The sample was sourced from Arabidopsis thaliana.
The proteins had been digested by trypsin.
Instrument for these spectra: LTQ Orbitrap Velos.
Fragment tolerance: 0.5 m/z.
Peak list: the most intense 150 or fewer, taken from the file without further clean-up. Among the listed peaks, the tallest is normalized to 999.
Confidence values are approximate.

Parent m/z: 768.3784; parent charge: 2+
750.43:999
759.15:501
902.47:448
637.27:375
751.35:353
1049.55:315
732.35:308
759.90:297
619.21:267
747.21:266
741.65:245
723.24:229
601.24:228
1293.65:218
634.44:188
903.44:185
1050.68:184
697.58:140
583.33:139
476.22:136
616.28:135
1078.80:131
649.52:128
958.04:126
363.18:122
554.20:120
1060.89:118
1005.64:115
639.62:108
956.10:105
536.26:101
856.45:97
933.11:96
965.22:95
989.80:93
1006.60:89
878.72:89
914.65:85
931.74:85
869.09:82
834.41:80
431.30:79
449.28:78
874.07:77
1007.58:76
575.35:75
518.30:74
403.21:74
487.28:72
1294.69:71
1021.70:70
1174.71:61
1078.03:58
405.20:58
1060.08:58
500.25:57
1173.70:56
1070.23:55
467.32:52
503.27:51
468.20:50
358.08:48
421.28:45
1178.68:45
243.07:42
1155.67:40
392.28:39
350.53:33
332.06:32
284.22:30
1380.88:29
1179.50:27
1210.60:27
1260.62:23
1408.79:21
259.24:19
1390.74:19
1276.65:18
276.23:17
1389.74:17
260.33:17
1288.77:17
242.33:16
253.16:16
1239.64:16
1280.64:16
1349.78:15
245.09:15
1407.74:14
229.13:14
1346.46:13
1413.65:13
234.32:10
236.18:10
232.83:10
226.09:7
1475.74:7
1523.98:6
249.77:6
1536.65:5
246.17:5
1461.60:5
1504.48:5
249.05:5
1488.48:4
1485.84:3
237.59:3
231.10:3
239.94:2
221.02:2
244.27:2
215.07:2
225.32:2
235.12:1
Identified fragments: 759.15 precursor-H2O^2+ | 902.47 y8 | 1049.55 y9 | 1293.65 y11 | 634.44 b5 | 903.44 y8 13C | 1050.68 y9 13C | 476.22 y4 | 616.28 b5-H2O | 363.18 y3 | 575.35 y5 | 487.28 b4 | 1294.69 y11 13C | 1173.70 b10 | 358.08 b3 | 1178.68 y10 | 243.07 b2 | 1155.67 b10-H2O | 1179.50 y10 13C | 1260.62 b11
Match: LEDEFEPTVLSEK 99%
PTMs: none
Formula: C68H106N14O26
Monoisotopic mass: 1534.7403 Da
Precursor error: +1.3 ppm
Order not fixed by the main ion series: L1-E2, E6-T8, E12-K13